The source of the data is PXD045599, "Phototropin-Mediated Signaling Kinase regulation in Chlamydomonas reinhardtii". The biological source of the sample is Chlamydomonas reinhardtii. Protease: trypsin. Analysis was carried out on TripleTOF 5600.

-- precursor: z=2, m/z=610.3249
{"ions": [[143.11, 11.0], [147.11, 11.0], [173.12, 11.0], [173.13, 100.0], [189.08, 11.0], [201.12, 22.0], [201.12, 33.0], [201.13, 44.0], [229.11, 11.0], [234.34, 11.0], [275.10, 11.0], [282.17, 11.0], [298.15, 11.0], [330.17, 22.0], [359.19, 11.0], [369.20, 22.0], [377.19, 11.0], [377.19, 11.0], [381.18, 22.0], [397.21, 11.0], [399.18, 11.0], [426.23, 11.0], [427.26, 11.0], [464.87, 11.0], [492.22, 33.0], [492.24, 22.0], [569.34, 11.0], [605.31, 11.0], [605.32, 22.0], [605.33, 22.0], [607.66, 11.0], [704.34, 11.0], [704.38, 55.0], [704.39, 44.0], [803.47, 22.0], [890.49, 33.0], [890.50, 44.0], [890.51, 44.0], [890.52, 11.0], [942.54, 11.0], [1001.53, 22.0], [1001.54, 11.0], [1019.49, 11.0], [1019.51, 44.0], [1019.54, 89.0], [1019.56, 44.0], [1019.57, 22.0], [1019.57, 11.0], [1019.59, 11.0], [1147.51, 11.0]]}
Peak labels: 492.24 y4 | 605.31 y5 | 704.38 y6 | 890.49 y8 | 1019.51 y9 | 201.12 b2 | 330.17 b3 | 359.19 y3-H2O | 1001.53 y9-H2O | 399.18 b4-H2O | 173.13 a2 | 427.26 internal-VVLD
Putative IDs:
1. TVESVVLDETK (confidence 99%)
PTMs: none
Theoretical neutral mass: 1218.6343 Da
Precursor mass error: +0.7 ppm
Explained intensity: 33%
Bond coverage: 5 of 10
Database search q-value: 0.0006
Observed mass: 1218.635 Da
Residues whose order the peaks leave open: T1-V2, S4-V5, D8-K11